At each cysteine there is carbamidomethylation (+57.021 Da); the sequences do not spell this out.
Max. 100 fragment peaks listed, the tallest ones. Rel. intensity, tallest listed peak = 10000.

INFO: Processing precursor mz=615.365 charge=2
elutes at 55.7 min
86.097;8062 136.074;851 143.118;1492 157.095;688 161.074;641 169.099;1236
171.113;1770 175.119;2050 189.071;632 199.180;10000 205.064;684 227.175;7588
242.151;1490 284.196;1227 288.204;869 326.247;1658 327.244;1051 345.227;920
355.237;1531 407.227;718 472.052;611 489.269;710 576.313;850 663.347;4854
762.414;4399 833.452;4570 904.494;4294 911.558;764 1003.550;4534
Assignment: IIVAAVSSNLSR [99%]
Mods: none; Chemical formula: C53H96N16O17; Share of listed intensity explained: 86%; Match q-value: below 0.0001; Order not fixed by the main ion series: N9-S11
What each peak is: 175.119 [y1] | 489.269 [y4] | 576.313 [y5] | 663.347 [y6] | 762.414 [y7] | 833.452 [y8] | 904.494 [y9] | 1003.550 [y10] | 227.175 [b2] | 326.247 [b3] | 199.180 [a2] | 143.118 [int(VA-CO)] | 171.113 [int(VA)] | 242.151 [int(VAA)] | 284.196 [int(IVA)] | 355.237 [int(IVAA)] | 86.097 [Imm-L/I]

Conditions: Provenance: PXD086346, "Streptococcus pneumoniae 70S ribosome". Sample source (organism): Streptococcus pneumoniae TIGR4. The study checks for ribosomal protein bL27 and its N-terminal processing in purified 70S ribosomes of Streptococcus pneumoniae. Ribosomes from wild-type TIGR4 are compared with those from a TIGR4 mutant lacking the Prp protease, one run each. The sample: strain: TIGR4; material: purified 70S ribosome; extract: in-gel trypsin digest, three gel slices. The proteins underwent trypsin digestion. Which instrument? Q Exactive HF.